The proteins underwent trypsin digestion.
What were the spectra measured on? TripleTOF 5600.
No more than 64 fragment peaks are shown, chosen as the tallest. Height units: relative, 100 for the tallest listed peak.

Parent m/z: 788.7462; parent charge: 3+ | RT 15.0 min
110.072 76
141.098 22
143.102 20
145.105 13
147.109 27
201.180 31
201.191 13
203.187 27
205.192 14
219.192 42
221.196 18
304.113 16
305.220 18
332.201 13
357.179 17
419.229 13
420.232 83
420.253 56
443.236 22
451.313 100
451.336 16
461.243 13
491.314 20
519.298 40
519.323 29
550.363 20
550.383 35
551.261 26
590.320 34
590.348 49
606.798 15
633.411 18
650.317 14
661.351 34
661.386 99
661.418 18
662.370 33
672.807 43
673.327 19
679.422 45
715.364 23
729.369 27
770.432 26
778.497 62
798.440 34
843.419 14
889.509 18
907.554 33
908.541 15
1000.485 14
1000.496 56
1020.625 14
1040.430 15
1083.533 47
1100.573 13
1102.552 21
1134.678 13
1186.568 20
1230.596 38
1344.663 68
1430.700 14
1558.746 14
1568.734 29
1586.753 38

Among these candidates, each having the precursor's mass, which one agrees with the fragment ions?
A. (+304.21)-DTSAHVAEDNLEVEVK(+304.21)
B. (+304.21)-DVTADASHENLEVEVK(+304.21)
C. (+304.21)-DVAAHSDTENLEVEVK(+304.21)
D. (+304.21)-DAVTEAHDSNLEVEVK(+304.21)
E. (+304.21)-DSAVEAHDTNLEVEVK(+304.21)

C. Matched b and y fragment ions: 13 for A, 14 for B, 19 for C, 14 for D and 13 for E.

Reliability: 99%
Peak assignments: 451.313 [y1+], 661.386 [b4+], 420.232 [b1+], 110.072 [imm. H], 778.497 [y4+], 1000.496 [b7+], 590.348 [b3+], 1083.533 [b8-H2O+], 679.422 [y3+], 672.807 [b10++], 519.298 [b2+], 1586.753 [b12+], 1230.596 [b9+], 550.383 [y2+], 798.440 [b5+], 907.554 [y5+], 1568.734 [b12-H2O+], 729.369 [b11++], 443.236 [b6++], 491.314 [a2+], 661.418 [y3-H2O+], 357.179 [ENL internal], 304.113 [SDT internal], 606.798 [b9-H2O++], 1020.625 [y6+], 843.419 [b13++], 1134.678 [y7+]